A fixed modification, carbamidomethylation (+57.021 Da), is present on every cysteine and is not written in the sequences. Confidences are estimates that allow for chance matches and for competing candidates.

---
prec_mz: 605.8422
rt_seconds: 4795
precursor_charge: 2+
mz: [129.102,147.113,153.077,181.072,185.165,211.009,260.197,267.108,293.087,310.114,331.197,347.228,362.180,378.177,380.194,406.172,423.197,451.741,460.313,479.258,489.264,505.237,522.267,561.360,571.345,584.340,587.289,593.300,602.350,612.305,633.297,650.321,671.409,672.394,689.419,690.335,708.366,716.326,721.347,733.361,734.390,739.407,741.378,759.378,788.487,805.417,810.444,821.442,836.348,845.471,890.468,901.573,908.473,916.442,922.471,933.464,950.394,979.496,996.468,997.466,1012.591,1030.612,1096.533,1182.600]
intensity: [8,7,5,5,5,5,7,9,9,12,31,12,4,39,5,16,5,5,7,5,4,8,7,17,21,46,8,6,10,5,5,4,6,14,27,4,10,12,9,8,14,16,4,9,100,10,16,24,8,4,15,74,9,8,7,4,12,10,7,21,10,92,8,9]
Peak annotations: 147.113 y1 | 260.197 y2 | 347.228 y3 | 460.313 y4 | 561.360 y5 | 689.419 y6 | 788.487 y7 | 901.573 y8 | 1030.612 y9 | 181.072 b1 | 310.114 b2 | 423.197 b3 | 522.267 b4 | 650.321 b5 | 129.102 y1-H2O | 671.409 y6-H2O | 672.394 y6-NH3 | 633.297 b5-NH3 | 733.361 b6-H2O | 153.077 a1
Rank 1: [+43.0058]-HEIVQTLSLK
How sure: good, 90%
Formula: C53H91N15O17; Monoisotopic mass: 1209.6717 Da; Error: -1.6 ppm; Species: Homo sapiens

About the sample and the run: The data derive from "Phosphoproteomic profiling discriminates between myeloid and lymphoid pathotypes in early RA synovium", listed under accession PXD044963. The sample analysed here came from Homo sapiens. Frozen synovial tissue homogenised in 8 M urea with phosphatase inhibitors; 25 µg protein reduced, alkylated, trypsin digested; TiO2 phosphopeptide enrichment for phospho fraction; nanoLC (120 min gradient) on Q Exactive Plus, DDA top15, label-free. Conditions of this sample: material: synovial tissue biopsy; clinical group: rheumatoid arthritis, myeloid pathotype; treatment: none (treatment-naive); extract: total proteome. Digested with trypsin.